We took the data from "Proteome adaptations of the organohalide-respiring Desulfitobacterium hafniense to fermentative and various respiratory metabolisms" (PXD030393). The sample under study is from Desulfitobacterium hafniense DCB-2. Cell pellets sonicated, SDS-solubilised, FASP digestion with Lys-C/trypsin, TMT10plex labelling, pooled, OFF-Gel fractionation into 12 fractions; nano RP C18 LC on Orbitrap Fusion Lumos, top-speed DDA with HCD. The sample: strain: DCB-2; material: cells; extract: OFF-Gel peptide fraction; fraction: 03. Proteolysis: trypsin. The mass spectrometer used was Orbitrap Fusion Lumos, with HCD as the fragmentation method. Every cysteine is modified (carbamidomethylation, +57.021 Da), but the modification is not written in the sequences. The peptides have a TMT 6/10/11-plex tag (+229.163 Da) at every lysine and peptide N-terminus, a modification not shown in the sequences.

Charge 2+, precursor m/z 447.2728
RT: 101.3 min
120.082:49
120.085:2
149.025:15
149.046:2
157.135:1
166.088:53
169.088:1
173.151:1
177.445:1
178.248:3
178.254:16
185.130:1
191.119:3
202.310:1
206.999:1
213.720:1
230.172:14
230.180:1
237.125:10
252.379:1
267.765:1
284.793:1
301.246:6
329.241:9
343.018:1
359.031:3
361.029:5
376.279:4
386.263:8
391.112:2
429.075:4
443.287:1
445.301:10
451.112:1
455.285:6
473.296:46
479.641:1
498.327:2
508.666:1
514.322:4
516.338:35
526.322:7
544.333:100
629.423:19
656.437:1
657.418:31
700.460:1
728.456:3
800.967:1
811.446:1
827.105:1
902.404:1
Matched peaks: y1 +F (166.088), y2 +A (237.125), b1 +V (329.241), b2 +G (386.263), b3 +S (473.296), b4 +A (544.333), b5 +L (657.418), b6 +A (728.456), b3-H2O (455.285), b4-H2O (526.322), a1 (301.246), a3 (445.301), a4 (516.338), a5 (629.423), a6 (700.460), AL-CO internal (157.135), AL internal (185.130), immonium F (120.082), whole tag (230.172)
Best match: VGSALAF
Estimated probability: 0.98
Also possible: n/a
Modified residues: only the fixed ones
Molecular formula: C39[13C]4H69N8[15N]O11
Error: +10.0 ppm
Bond coverage: 6 of 6
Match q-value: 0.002
From protein: Oligopeptidase F (Dhaf_3050, B8G012)
Measured neutral mass: 892.531 Da
Termini: one end was not made by the enzyme